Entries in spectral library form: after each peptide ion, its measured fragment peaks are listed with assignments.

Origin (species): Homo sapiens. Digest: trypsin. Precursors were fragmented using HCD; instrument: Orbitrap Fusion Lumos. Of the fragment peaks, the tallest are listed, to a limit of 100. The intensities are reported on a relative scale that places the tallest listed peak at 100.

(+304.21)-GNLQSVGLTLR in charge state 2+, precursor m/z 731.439
144.525	2	?
144.635	3	?
144.970	2	?
145.082	2	?
145.193	3	?
145.304	2	?
158.092	3	y1-NH3
175.119	19	y1
178.408	50	?
187.144	3	?
215.139	3	?
230.170	10	?
232.177	2	?
233.180	3	?
245.095	7	?
254.150	2	?
271.177	4	y2-NH3
274.690	3	?
288.203	3	y2
305.214	3	tag ion
354.213	2	?
362.236	4	b1
372.224	4	y3-NH3
374.138	6	?
389.251	2	y3
393.725	5	?
402.731	6	?
431.160	4	?
433.274	3	?
443.260	5	?
448.285	2	a2
451.321	6	?
476.279	7	b2
480.776	4	?
502.233	2	?
520.306	5	?
542.330	2	y5-NH3
547.371	3	?
548.374	20	?
559.357	6	y5
561.368	4	a3
563.349	2	?
573.331	2	?
581.256	2	?
589.363	6	b3
590.340	2	?
591.343	16	?
603.381	1	?
634.402	2	?
635.405	11	?
645.255	6	?
658.425	4	y6
688.396	3	?
709.427	7	?
717.422	10	b4
722.435	8	precursor-H2O++
722.929	10	precursor-NH3++
745.457	8	y7
748.490	3	?
773.485	6	?
776.457	2	a5
786.443	3	b5-H2O
800.476	2	?
801.479	29	?
804.454	11	b5
863.517	4	?
873.515	7	y8
885.510	4	b6-H2O
903.522	7	b6
960.542	12	b7
986.599	7	y9
1073.627	6	b8
1083.615	2	y10-NH3
1087.645	2	?
1100.642	5	y10
1157.663	6	?
1174.674	4	b9
1229.697	5	?
1232.708	12	?
1257.714	3	?
1261.720	2	?
1269.751	1	b10-H2O
1282.715	2	?
1283.712	9	?
1286.723	5	?
1287.731	6	?
1288.730	7	?
1289.730	8	?
1299.737	16	?
1300.735	64	?
1301.736	100	?
1304.746	53	?
1305.749	70	?
1306.753	100	?
1328.731	3	?
1329.730	4	?
1330.734	5	?
1331.738	6	?
1333.746	6	?
1334.747	7	?
Estimated confidence: near certain

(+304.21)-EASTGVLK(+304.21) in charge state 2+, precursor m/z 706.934
149.401	4	?
149.411	4	?
149.420	4	?
149.426	4	?
149.435	4	?
149.445	5	?
149.450	4	?
149.455	5	?
149.460	6	?
149.465	5	?
149.470	7	?
149.475	4	?
149.479	8	?
149.485	6	?
149.489	10	?
149.494	10	?
149.499	9	?
149.504	13	?
149.509	9	?
149.514	20	?
149.519	20	?
149.524	32	?
149.529	38	?
149.534	32	?
149.539	84	?
149.545	100	?
149.550	48	?
149.555	34	?
149.560	40	?
149.565	22	?
149.570	23	?
149.575	13	?
149.580	11	?
149.585	12	?
149.590	9	?
149.595	12	?
149.600	7	?
149.605	9	?
149.610	6	?
149.614	6	?
149.619	7	?
149.624	5	?
149.629	7	?
149.634	4	?
149.639	5	?
149.644	4	?
149.649	5	?
149.654	5	?
149.664	5	?
149.673	4	?
149.688	4	?
149.708	4	?
175.119	5	?
178.407	57	?
230.170	20	?
232.176	5	?
233.180	9	?
305.214	9	tag ion
406.263	6	a1
420.758	5	?
434.257	33	b1
451.320	42	y1
505.294	16	b2
564.404	32	y2
592.326	15	b3
663.473	5	y3
675.362	6	b4-H2O
684.921	4	?
693.372	13	b4
694.361	4	?
697.929	13	precursor-H2O++
720.494	20	y4
750.395	16	b5
821.468	10	a6
821.541	11	y5
849.463	44	b6
908.573	18	y6
912.462	5	?
962.547	32	b7
979.484	6	?
979.609	20	y7
1108.653	11	?
1180.686	6	?
1183.696	16	?
1234.708	5	?
1238.722	4	?
1239.730	5	?
1240.726	6	?
1250.607	6	?
1250.733	16	?
1251.601	18	?
1251.726	53	?
1252.599	22	?
1252.723	71	?
1255.609	10	?
1255.734	36	?
1256.614	14	?
1256.737	44	?
1257.617	17	?
1257.741	75	?
Estimated confidence: near certain

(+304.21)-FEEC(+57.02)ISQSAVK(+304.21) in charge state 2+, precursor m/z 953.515
115.049	1	?
122.651	1	?
122.809	1	?
138.266	1	?
140.765	1	?
147.102	1	?
157.673	1	?
164.196	1	?
171.877	2	?
173.288	1	?
178.405	100	?
178.412	55	?
178.416	5	?
180.833	1	?
194.506	1	?
195.421	1	?
199.786	2	?
200.024	1	?
209.682	2	?
211.058	1	?
218.057	2	?
218.121	1	?
226.389	1	?
230.170	4	?
249.755	2	?
250.306	1	?
268.066	1	?
274.063	2	?
278.598	2	?
305.213	2	tag ion
390.996	2	?
392.167	2	?
392.249	1	?
393.263	1	?
413.532	2	?
437.590	2	?
451.320	9	y1
452.282	3	b1
461.798	2	?
525.454	2	?
581.325	2	b2
621.425	2	y3
708.457	2	y4
710.368	3	b3
725.743	2	?
749.911	2	?
814.050	2	?
832.179	2	?
836.513	2	y5
870.398	5	b4
898.275	2	?
921.521	4	?
923.547	4	y6
925.862	2	?
929.376	3	?
944.507	2	precursor-H2O++
955.492	2	a5
972.491	2	?
983.481	2	b5
1029.814	2	?
1180.570	2	b7-H2O
1196.660	2	y8
1198.576	2	b7
1285.601	3	b8
1325.703	2	y9
1356.643	2	b9
1416.913	2	?
1454.751	2	y10
1455.710	3	b10
1686.919	2	?
1733.890	2	?
1744.900	4	?
1745.891	7	?
1748.904	6	?
1750.909	8	?
1821.507	5	?
1821.715	3	?
Estimated confidence: near certain

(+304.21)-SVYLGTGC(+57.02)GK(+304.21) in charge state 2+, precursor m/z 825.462
136.076	2	imm. Y
138.055	3	?
165.419	2	?
165.530	3	?
166.087	3	?
166.198	3	?
175.156	2	?
178.408	100	?
178.414	2	?
179.169	3	?
199.788	2	?
230.162	2	?
230.170	28	?
232.177	5	?
233.180	12	?
233.187	2	?
305.214	20	tag ion
323.224	3	?
364.252	7	a1
374.235	3	?
388.288	6	?
392.247	46	b1
433.311	2	y1-H2O
444.292	3	?
451.320	17	y1
463.321	13	a2
473.305	7	b2-H2O
491.315	44	b2
508.342	28	y2
626.384	13	a3
651.288	2	?
654.302	3	?
654.379	71	b3
668.372	15	y3
722.326	3	?
725.394	40	y4
726.337	2	?
728.345	3	?
739.468	12	a4
767.462	48	b4
791.473	7	?
793.456	17	?
807.450	3	?
816.457	18	precursor-H2O++
831.382	2	?
839.425	3	?
840.427	3	?
841.428	3	?
855.399	3	?
859.375	2	?
865.454	5	y6-H2O
881.502	3	?
883.463	89	y6
897.536	5	a6
925.532	17	b6
929.704	3	?
930.444	2	?
951.502	2	?
964.544	2	b7-H2O
982.552	10	b7
996.546	42	y7
998.467	2	?
999.472	3	?
1002.483	3	?
1114.588	5	a8
1141.604	4	y8-H2O
1142.584	19	b8
1159.609	50	y8
1199.605	8	b9
1217.617	5	?
1240.662	3	y9-H2O
1256.614	2	?
1258.678	18	y9
1265.646	2	?
1329.649	2	?
1339.672	2	?
1345.709	18	?
1402.744	3	?
1416.761	3	?
1417.743	7	?
1420.754	16	?
1425.768	4	?
1430.778	3	?
1444.759	3	?
1453.759	2	?
1457.772	2	?
1459.753	3	?
1470.766	5	?
1471.762	9	?
1474.775	5	?
1476.783	8	?
1487.790	14	?
1488.782	64	?
1489.780	77	?
1490.652	3	?
1492.791	56	?
1493.794	62	?
1494.797	83	?
1520.778	3	?
1625.506	2	?
Estimated confidence: near certain

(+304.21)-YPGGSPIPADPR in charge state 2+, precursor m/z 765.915
175.119	9	y1
178.409	16	?
230.170	2	?
254.161	2	y2-H2O
255.145	4	y2-NH3
272.172	100	y2
284.124	1	internal-PAD
299.135	1	internal-PGGS
305.214	4	tag ion
323.225	1	?
440.283	6	a1
451.320	1	?
468.278	21	b1
481.277	1	?
509.272	2	internal-PGGSPI
555.289	1	y5
622.353	1	b3
679.375	1	b4
738.412	1	?
792.388	5	?
793.391	7	?
948.548	1	a7
949.551	1	?
976.542	3	b7
977.545	5	?
1063.552	2	y11
1064.554	7	?
1099.525	2	?
1102.534	1	?
1103.533	1	?
1104.539	1	?
1105.542	2	?
1242.651	1	?
1259.658	4	b10
1260.661	16	?
1370.691	3	?
1371.691	4	?
1374.699	2	?
1376.709	3	?
Estimated confidence: near certain

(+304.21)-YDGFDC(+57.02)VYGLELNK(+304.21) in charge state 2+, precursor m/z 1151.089
136.076	1	imm. Y
138.055	4	?
178.400	4	?
178.404	28	?
178.410	100	?
178.416	4	?
178.739	1	?
199.787	1	?
204.087	1	?
230.170	3	?
233.180	1	?
305.215	3	tag ion
366.140	1	?
376.716	1	?
388.287	2	?
440.282	1	a1
451.320	7	y1
468.278	3	b1
565.362	5	y2
583.305	7	b2
593.656	1	?
628.382	1	?
653.990	1	?
673.434	1	?
678.447	4	y3
759.400	2	a4
787.396	1	b4
807.490	3	y4
820.174	1	?
847.484	1	?
902.421	6	b5
920.573	1	y5
928.985	2	?
971.439	1	?
977.596	4	y6
981.955	1	?
1034.458	2	a6
1062.454	4	b6
1071.510	1	?
1134.529	1	?
1137.595	1	?
1140.659	4	y7
1143.083	1	?
1161.519	5	b7
1240.733	1	?
1324.584	2	b8
1325.589	4	?
1382.606	3	?
1400.758	2	?
1429.290	1	?
1494.693	1	b10
1495.696	2	b10 M+1
1504.835	1	?
1623.735	3	b11
1719.878	2	?
1737.809	2	?
1820.904	4	?
1891.130	1	?
1914.590	1	?
Estimated confidence: near certain